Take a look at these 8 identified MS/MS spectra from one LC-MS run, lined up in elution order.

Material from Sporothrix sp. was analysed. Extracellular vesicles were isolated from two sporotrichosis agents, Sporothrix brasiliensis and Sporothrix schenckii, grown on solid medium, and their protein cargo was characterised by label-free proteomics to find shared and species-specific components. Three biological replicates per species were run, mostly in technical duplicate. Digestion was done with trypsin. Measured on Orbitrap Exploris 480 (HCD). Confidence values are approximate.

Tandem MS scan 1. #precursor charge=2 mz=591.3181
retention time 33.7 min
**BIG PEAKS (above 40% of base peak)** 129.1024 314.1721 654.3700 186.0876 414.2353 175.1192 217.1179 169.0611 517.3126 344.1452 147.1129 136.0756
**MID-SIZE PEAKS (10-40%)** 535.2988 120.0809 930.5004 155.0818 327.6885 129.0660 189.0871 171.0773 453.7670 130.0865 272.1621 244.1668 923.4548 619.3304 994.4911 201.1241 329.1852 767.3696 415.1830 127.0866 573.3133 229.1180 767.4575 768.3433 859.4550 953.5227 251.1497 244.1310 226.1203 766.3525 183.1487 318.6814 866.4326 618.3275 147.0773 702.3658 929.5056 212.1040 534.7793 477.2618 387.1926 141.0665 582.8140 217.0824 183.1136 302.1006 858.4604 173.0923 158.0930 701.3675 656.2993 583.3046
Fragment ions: y1 +R (175.1192), y4 +TQI (517.3126), y5 +H (654.3700), y5++ (327.6885), y6 +I (767.4575), y8 +DA (953.5227), y8++ (477.2618), y9++ +D (534.7793), b2 +LD (229.1180), b3 +D (344.1452), b4 +A (415.1830), y1-NH3 (158.0930), y5-H2O++ (318.6814), a2 (201.1241), precursor-NH3++ (582.8140), internal DDA (302.1006)
Ranked matches:
#1 LDDAIHTQIR 99%
Precursor mass error: +1.4 ppm; Neutral mass: 1180.622 Da; Residues whose order the peaks leave open: T7-I9

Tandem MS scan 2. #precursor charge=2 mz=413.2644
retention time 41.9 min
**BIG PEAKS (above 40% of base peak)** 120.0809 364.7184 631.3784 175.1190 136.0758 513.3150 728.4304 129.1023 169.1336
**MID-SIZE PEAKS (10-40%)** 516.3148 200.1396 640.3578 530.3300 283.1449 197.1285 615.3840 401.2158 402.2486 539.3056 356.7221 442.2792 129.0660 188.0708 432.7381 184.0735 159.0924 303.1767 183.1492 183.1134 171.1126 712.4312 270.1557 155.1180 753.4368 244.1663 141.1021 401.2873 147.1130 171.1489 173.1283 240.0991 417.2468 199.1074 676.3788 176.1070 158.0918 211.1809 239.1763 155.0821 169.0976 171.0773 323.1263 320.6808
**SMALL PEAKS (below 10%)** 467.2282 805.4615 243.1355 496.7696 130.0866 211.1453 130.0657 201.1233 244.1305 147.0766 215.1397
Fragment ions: y1 +R (175.1190), y3 +IE (417.2468), y4 +V (516.3148), y5 +V (615.3840), y6 +P (712.4312), y6++ (356.7221), b2 +IP (211.1453), y1-NH3 (158.0918), a2 (183.1492)
Ranked matches:
#1 IPVVIER 95%
Precursor mass error: +2.7 ppm; Neutral mass: 824.514 Da; Residues whose order the peaks leave open: I5-E6

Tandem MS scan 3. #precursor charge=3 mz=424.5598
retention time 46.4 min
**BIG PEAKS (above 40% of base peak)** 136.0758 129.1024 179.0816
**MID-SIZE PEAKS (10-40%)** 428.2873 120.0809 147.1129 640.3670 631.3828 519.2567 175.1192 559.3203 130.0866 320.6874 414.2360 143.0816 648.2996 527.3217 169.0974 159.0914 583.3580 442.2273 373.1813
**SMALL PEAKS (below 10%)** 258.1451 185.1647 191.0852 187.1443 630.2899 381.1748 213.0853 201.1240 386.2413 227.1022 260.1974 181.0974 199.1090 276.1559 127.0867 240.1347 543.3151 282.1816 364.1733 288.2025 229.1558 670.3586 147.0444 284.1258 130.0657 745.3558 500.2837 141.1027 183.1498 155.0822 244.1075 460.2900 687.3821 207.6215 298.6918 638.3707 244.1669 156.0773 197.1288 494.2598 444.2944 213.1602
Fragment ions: y1 +K (147.1129), y2 +E (276.1559), y4 +GW (519.2567), y5 +E (648.2996), y6 +P (745.3558), y6++ (373.1813), b4 (414.2360), b4++ (207.6215), b5 +L (527.3217), y1-H2O (129.1024), y1-NH3 (130.0866), y2-H2O (258.1451), y5-H2O (630.2899), y6-H2O++ (364.1733), b3-NH3 (282.1816), b3-H2O++ (141.1027), b4-NH3++ (199.1090), a4 (386.2413), internal PEG (284.1258), imm. W (159.0914)
Ranked matches:
#1 LKGDLPEGWEK 99%
Precursor mass error: +1.4 ppm; Neutral mass: 1270.658 Da; Residues whose order the peaks leave open: L1-D4, G8-W9

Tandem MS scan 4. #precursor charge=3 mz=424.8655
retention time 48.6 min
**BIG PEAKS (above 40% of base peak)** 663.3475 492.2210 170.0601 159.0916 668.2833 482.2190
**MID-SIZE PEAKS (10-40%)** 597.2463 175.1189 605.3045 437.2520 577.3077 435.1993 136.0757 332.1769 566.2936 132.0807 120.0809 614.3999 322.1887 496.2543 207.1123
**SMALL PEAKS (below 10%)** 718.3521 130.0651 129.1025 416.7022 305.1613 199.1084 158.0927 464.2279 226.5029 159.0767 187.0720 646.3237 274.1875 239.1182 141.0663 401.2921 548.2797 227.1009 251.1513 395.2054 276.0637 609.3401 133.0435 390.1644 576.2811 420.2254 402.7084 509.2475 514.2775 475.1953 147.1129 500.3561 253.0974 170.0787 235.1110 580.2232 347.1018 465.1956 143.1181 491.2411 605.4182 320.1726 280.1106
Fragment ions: y1 +R (175.1189), y2 +F (322.1887), y3 +C(+57.02) (482.2190), y4 +D (597.2463), y5 +A (668.2833), b2 +RY (320.1726), b3 +D (435.1993), b4 +G (492.2210), b5 +I (605.3045), y1-NH3 (158.0927), y2-NH3 (305.1613), y3-NH3 (465.1956), y4-NH3 (580.2232), b4-NH3 (475.1953), a4 (464.2279), a5 (577.3077), internal ADC(+57.02) (347.1018), imm. F (120.0809), imm. C(cam) (133.0435), imm. Y (136.0757)
Ranked matches:
#1 RYDGIADC(+57.02)FR 99%
Precursor mass error: +2.3 ppm; Neutral mass: 1271.575 Da; Residues whose order the peaks leave open: R1-Y2

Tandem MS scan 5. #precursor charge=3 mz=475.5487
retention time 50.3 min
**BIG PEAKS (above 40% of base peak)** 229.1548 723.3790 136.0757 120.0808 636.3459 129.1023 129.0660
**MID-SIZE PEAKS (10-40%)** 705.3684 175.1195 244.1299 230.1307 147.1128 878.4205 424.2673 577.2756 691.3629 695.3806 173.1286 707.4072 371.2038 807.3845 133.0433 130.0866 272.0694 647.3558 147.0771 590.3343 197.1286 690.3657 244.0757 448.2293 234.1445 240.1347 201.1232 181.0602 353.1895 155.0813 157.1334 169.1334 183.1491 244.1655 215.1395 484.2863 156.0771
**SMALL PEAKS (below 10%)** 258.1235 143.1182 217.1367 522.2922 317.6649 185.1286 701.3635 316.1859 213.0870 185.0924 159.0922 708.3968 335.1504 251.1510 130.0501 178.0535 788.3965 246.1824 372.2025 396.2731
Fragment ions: y1 +K (147.1128), y2 +S (234.1445), y3 +H (371.2038), y4 +L (484.2863), y5 +Y (647.3558), y6 +C(+57.02) (807.3845), y7 +A (878.4205), y1-H2O (129.1023), y1-NH3 (130.0866), y3-H2O (353.1895), b2-H2O (272.0694), imm. C(cam) (133.0433), imm. Y (136.0757)
Ranked matches:
#1 EC(+57.02)GSIAC(+57.02)YLHSK 99%
Precursor mass error: +1.3 ppm; Neutral mass: 1423.624 Da; Residues whose order the peaks leave open: E1-I5

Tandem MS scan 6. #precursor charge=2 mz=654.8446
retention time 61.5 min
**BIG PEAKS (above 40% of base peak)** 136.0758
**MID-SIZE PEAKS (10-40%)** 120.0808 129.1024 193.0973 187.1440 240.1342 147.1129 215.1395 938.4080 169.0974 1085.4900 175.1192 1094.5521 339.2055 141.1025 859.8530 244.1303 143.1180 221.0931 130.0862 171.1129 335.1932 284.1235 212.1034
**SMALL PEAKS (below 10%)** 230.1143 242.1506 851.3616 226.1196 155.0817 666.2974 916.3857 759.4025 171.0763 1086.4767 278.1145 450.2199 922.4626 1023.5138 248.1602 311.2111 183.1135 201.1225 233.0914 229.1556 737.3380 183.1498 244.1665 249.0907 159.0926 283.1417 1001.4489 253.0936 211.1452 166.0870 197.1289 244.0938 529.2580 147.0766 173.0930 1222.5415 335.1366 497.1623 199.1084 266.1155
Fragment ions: y1 +R (175.1192), y6 (759.4025), y7 +Y (922.4626), y8 +T (1023.5138), y9 +A (1094.5521), b2 +TI (215.1395), b2-H2O (197.1289), a2 (187.1440), imm. Y (136.0758)
Ranked matches:
#1 TIATYEDINLR 99%
Precursor mass error: +1.9 ppm; Protein match: Importin beta-2 subunit (SEUCBS140593_004751, A0ABP0BQW8); Neutral mass: 1307.675 Da; Residues whose order the peaks leave open: T1-I2, E6-L10

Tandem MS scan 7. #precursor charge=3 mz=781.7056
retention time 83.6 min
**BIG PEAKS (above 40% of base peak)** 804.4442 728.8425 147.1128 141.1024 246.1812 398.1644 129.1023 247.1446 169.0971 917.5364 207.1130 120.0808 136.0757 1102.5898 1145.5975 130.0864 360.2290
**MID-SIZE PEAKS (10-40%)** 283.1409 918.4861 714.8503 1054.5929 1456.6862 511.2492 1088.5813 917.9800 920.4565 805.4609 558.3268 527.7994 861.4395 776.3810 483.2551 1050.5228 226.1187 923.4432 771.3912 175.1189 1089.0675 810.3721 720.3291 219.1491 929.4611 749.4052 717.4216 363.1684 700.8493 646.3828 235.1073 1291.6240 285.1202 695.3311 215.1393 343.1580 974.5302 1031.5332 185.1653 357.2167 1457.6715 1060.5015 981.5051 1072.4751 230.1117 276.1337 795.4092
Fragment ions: y1 +R (175.1189), y6 (776.3810), y7 +F (923.4432), y8 +H (1060.5015), y12 (1456.6862), y12++ (728.8425), y13++ +Y (810.3721), b2 +SF (235.1073), b3 +Q (363.1684), y12-NH3++ (720.3291), a2 (207.1130), internal PGQ (283.1409), imm. F (120.0808), imm. Y (136.0757)
Ranked matches:
#1 SFQFITYPGQNHFAC(+57.02)QEIR 90%
Precursor mass error: +2.0 ppm; Protein match: Phosphatidylinositol 4,5-bisphosphate-binding protein (SLM2, A0ABP0B418); Neutral mass: 2342.095 Da; Residues whose order the peaks leave open: S1-F2, F4-T6, P8-N11, A14-I18

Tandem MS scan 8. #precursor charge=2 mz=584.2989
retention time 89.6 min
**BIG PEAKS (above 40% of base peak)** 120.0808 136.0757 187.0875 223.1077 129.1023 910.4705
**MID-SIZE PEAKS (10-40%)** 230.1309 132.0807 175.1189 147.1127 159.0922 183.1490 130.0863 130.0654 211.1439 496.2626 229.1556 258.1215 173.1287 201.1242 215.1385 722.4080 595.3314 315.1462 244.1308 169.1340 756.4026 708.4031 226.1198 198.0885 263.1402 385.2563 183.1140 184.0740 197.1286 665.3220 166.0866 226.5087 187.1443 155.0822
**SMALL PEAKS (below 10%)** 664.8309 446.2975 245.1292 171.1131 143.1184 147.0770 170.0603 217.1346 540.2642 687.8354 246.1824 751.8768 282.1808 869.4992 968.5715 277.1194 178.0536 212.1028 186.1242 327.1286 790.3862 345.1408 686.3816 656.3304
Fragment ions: y1 +K (147.1127), y2 +V (246.1824), y4 +SI (446.2975), y6 +FE (722.4080), y8 +GM (910.4705), b2 +AW (258.1215), b3 +G (315.1462), y1-H2O (129.1023), y1-NH3 (130.0863), y2-NH3 (229.1556), y9-NH3++ (540.2642), a2 (230.1309), imm. F (120.0808), imm. W (159.0922)
Ranked matches:
#1 AWGMFESIVK 99%
Precursor mass error: +3.3 ppm; Neutral mass: 1166.583 Da; Residues whose order the peaks leave open: A1-W2, F5-E6, S7-I8